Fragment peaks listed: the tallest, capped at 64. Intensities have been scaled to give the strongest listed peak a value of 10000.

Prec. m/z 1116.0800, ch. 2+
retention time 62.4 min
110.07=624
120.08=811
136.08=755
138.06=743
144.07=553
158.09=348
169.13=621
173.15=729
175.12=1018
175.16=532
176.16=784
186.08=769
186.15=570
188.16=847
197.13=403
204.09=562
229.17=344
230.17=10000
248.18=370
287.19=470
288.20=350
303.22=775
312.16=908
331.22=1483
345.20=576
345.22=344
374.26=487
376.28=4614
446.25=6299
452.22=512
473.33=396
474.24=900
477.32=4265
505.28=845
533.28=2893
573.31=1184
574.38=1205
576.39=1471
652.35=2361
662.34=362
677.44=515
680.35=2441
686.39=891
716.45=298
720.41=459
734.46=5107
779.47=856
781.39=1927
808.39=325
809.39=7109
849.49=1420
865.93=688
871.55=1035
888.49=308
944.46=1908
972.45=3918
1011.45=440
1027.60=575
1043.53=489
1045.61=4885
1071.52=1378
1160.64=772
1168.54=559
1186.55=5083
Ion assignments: 376.28 = y1 +K(tmt), 477.32 = y2 +T, 576.39 = y3 +V, 677.44 = y4 +T, 734.46 = y5 +G, 849.49 = y6 +D, 1045.61 = y8 +PV, 1160.64 = y9 +D, 331.22 = b1 +(tmt)-T, 446.25 = b2 +D, 533.28 = b3 +S, 680.35 = b4 +F, 809.39 = b5 +E, 972.45 = b6 +Y, 1071.52 = b7 +V, 1186.55 = b8 +D, 716.45 = y5-H2O, 1027.60 = y8-H2O, 662.34 = b4-H2O, 1168.54 = b8-H2O, 303.22 = a1, 505.28 = a3, 652.35 = a4, 781.39 = a5, 944.46 = a6, 1043.53 = a7, 169.13 = internal-PV-CO, 197.13 = internal-PV, 312.16 = internal-VDP, 120.08 = imm. F, 136.08 = imm. Y, 230.17 = whole tag
Putative peptide: (tmt)-TDSFEYVDPVDGTVTK(tmt)
Confidence: 99%
Competing matches: -
Modifications: a TMT 6/10/11-plex tag on the N-terminus and a TMT 6/10/11-plex tag on K16
Theoretical neutral mass: 2230.1411 Da
Mass error: +2.0 ppm
Cleavages seen: 14 of 15
Source protein: Phosphoglucomutase-like protein 5 (Pgm5, Q8BZF8)
Residues: 476-491
Taxon: Mus musculus

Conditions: In terms of species, the sample is from Mus musculus. The sample: material: skeletal muscle. The digest was prepared with trypsin. Data were collected on Q Exactive HF.